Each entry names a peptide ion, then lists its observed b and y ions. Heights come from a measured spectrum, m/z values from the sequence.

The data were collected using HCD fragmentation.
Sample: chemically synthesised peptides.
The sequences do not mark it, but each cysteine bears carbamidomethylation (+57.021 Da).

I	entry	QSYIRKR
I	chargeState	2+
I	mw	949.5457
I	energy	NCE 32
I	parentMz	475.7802
175.12	1.000 = y(1)
216.10	0.120 = b(2)
303.21	0.180 = y(2)
368.23	0.070 = y(5) 2+
379.16	0.040 = b(3)
411.75	0.120 = y(6) 2+
648.35	0.110 = b(5)
735.46	0.060 = y(5)
776.44	0.530 = b(6)
822.49	0.100 = y(6)

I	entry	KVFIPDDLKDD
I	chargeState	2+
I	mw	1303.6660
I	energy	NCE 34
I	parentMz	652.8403
134.04	0.045 = y(1)
228.17	0.182 = b(2)
249.07	0.068 = y(2)
375.24	0.205 = b(3)
377.17	0.500 = y(3)
409.18	0.068 = y(7) 2+
488.32	0.318 = b(4)
490.25	0.227 = y(4)
586.32	0.045 = b(10) 2+
605.28	0.136 = y(5)
700.40	0.023 = b(6)
720.30	0.045 = y(6)
815.43	0.114 = b(7)
817.36	1.000 = y(7)
928.51	0.091 = b(8)
930.44	0.114 = y(8)
1077.51	0.159 = y(9)
1176.58	0.068 = y(10)

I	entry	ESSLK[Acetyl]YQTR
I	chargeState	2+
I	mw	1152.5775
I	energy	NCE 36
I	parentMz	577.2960
175.12	0.140 = y(1)
217.08	0.050 = b(2)
276.17	0.160 = y(2)
304.11	0.030 = b(3)
369.20	0.070 = y(5) 2+
404.23	0.260 = y(3)
425.74	0.010 = y(6) 2+
567.29	1.000 = y(4)
737.39	0.720 = y(5)
850.48	0.180 = y(6)
937.51	0.220 = y(7)
1024.54	0.030 = y(8)

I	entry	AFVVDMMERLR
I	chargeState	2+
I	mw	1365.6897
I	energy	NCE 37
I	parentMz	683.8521
175.12	0.370 = y(1)
219.11	1.000 = b(2)
288.20	0.110 = y(2)
318.18	0.370 = b(3)
352.70	0.010 = y(5) 2+
417.25	0.030 = b(4)
418.22	0.910 = y(6) 2+
444.30	0.100 = y(3)
475.73	0.050 = y(7) 2+
525.27	0.110 = y(8) 2+
532.28	0.040 = b(5)
573.35	0.040 = y(4)
574.80	0.190 = y(9) 2+
648.33	0.130 = y(10) 2+
704.39	0.050 = y(5)
794.36	0.060 = b(7)
835.43	0.160 = y(6)
950.45	0.160 = y(7)
1049.52	0.140 = y(8)
1079.50	0.090 = b(9)
1148.59	0.050 = y(9)

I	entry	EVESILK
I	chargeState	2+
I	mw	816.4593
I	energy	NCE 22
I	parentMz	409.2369
147.11	0.530 = y(1)
229.12	0.090 = b(2)
260.20	0.750 = y(2)
295.18	0.070 = y(5) 2+
344.72	0.050 = y(6) 2+
373.28	0.230 = y(3)
460.31	1.000 = y(4)
589.36	0.980 = y(5)
688.42	0.030 = y(6)

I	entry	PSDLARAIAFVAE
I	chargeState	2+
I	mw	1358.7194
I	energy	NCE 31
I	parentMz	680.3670
148.06	0.340 = y(1)
185.09	0.050 = b(2)
219.10	0.530 = y(2)
300.12	0.090 = b(3)
356.19	0.060 = b(7) 2+
412.73	0.180 = b(8) 2+
448.25	0.590 = b(9) 2+
465.23	0.050 = y(4)
521.79	0.500 = b(10) 2+
571.32	0.070 = b(11) 2+
640.34	0.040 = b(6)
711.38	0.070 = b(7)
824.46	0.170 = b(8)
895.50	0.580 = b(9)
947.53	0.060 = y(9)
1042.57	1.000 = b(10)
1141.64	0.430 = b(11)
1175.64	0.050 = y(11)
1212.67	0.100 = b(12)
1262.67	0.080 = y(12)

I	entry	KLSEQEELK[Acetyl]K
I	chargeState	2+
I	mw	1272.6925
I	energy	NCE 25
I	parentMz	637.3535
147.11	0.260 = y(1)
242.19	0.220 = b(2)
317.22	0.280 = y(2)
329.22	0.050 = b(3)
430.30	0.170 = y(3)
458.26	0.080 = b(4)
559.34	0.120 = y(4)
564.30	0.100 = b(9) 2+
573.31	0.090 = y(9) 2+
586.32	0.050 = b(5)
688.39	0.130 = y(5)
715.36	0.100 = b(6)
816.45	0.160 = y(6)
844.40	0.120 = b(7)
945.49	0.120 = y(7)
957.49	0.240 = b(8)
1032.52	1.000 = y(8)
1127.59	0.430 = b(9)
1145.60	0.660 = y(9)

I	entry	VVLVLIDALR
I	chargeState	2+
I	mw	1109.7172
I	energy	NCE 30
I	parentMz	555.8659
199.14	0.660 = b(2)
288.20	0.020 = y(2)
312.23	0.510 = b(3)
350.72	0.030 = y(6) 2+
359.24	0.110 = y(3)
411.30	0.150 = b(4)
456.80	0.020 = y(8) 2+
474.27	0.180 = y(4)
524.38	0.050 = b(5)
587.35	0.480 = y(5)
700.44	1.000 = y(6)
799.50	0.560 = y(7)
912.59	0.920 = y(8)
1011.66	0.050 = y(9)

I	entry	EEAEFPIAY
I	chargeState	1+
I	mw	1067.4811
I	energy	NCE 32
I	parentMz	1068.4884
182.08	0.080 = y(1)
253.12	0.240 = y(2)
259.09	0.260 = b(2)
330.13	0.420 = b(3)
366.20	0.080 = y(3)
459.17	0.360 = b(4)
463.26	1.000 = y(4)
606.24	0.090 = b(5)
610.32	0.200 = y(5)
703.29	0.100 = b(6)
816.38	0.030 = b(7)
887.41	0.020 = b(8)

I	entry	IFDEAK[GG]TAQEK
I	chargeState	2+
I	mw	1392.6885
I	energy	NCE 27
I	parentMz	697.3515
147.11	0.070 = y(1)
261.16	0.270 = b(2)
276.16	0.120 = y(2)
376.19	0.200 = b(3)
404.21	0.080 = y(3)
409.72	0.010 = y(6) 2+
445.24	0.050 = y(7) 2+
475.25	0.150 = y(4)
505.23	0.070 = b(4)
509.76	0.040 = y(8) 2+
567.28	0.280 = y(9) 2+
576.30	0.440 = y(5)
640.81	0.550 = y(10) 2+
818.44	0.440 = y(6)
889.47	0.380 = y(7)
919.45	0.050 = b(7)
990.49	0.040 = b(8)
1018.52	0.290 = y(8)
1118.55	0.050 = b(9)
1133.54	1.000 = y(9)
1247.59	0.030 = b(10)
1280.61	0.160 = y(10)

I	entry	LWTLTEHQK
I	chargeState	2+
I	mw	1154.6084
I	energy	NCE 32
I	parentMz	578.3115
147.11	0.040 = y(1)
275.17	0.080 = y(2)
300.17	0.460 = b(2)
378.21	0.010 = y(6) 2+
401.22	0.110 = b(3)
412.23	0.250 = y(3)
428.73	0.040 = y(7) 2+
521.77	0.110 = y(8) 2+
541.27	0.090 = y(4)
642.32	0.310 = y(5)
755.40	0.280 = y(6)
856.45	1.000 = y(7)
1042.53	0.080 = y(8)